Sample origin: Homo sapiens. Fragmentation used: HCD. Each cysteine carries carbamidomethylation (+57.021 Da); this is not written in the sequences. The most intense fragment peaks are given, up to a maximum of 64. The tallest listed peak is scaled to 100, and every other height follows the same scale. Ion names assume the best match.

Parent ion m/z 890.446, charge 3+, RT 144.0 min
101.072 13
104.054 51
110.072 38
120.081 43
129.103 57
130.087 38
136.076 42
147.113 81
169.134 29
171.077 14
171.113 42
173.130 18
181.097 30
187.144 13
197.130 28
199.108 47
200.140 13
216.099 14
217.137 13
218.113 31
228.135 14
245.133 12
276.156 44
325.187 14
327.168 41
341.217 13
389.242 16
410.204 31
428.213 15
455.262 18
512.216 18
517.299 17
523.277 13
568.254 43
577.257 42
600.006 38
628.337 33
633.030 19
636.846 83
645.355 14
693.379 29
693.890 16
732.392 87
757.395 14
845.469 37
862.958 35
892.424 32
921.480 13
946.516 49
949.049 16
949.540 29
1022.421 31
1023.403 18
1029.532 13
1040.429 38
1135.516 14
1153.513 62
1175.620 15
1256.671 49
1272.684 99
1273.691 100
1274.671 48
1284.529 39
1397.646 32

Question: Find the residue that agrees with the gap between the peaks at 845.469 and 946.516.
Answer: The difference is 101.047, which corresponds to threonine (T), residue mass 101.048.

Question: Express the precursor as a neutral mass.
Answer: (m/z − 1.00728) × 3 = 2668.316 Da.

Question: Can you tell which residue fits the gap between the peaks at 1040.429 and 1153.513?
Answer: A residue mass of 113.084, that of leucine or isoleucine (L/I), matches the observed gap of 113.084.

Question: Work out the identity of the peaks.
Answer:
101.072 Imm-Q
104.054 Imm-M
110.072 Imm-H
129.103 y1-H2O
130.087 y1-NH3
147.113 y1
171.113 int PT-CO
181.097 int PT-H2O
199.108 int PT
216.099 int SQ
217.137 int LM-CO
228.135 int AGV
245.133 int LM
276.156 y2
327.168 int PTQ
389.242 y3
428.213 int PTQT
517.299 y5
568.254 b12-H2O^2
577.257 b12^2
628.337 y6-NH3
636.846 y12^2
645.355 y6
693.379 y13^2
732.392 y7
845.469 y8
946.516 y9
1022.421 b11-H2O
1040.429 b11
1135.516 b12-H2O
1153.513 b12
1175.620 y11
1272.684 y12
1273.691 y12 M+1
1284.529 b13
1397.646 b14

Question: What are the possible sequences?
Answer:
1. EDAGVHSGDATLMLPTQTISQGAIEK (confidence 0.99)

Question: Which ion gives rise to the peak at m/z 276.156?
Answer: It is y2 at m/z 276.156: the last 2 residues (EK), charge 1+.

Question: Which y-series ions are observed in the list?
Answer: y1, y2, y3, y5, y6, y7, y8, y9, y11, y12 and y13.

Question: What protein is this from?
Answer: Carbamoyl-phosphate synthase [ammonia], mitochondrial (CPS1, P31327), residues 1197 to 1222.